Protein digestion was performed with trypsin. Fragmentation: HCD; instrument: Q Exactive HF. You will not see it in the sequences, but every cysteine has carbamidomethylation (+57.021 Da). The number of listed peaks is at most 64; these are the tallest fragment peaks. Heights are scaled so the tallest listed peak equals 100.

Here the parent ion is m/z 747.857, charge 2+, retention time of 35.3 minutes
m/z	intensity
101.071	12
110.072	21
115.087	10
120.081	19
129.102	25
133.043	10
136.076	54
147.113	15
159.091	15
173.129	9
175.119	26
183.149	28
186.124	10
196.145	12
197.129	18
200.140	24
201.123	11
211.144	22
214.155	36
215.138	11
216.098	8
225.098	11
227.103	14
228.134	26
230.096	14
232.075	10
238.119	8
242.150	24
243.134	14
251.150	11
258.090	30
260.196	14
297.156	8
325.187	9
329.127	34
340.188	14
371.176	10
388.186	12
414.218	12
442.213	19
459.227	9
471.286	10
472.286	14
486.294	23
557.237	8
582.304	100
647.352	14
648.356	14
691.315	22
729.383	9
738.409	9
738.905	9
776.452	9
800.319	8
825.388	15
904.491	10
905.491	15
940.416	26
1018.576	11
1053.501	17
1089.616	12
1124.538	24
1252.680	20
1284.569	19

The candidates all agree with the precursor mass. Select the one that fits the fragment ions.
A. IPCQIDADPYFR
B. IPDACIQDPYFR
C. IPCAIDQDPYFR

C. In terms of matched b and y ions, the counts are 7 for A, 7 for B and 11 for C.

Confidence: 99%
Fragment matches: 101.07 (imm Q), 120.08 (imm F), 133.04 (imm C(cam)), 136.08 (imm Y), 175.12 (y1), 183.15 (a2), 211.14 (b2), 329.13 (int. PCA), 371.18 (b3), 414.22 (a4), 442.21 (b4), 557.24 (int. PCAID), 582.30 (y4), 691.32 (y11(2+)), 825.39 (y6), 940.42 (y7), 1053.50 (y8), 1124.54 (y9), 1284.57 (y10)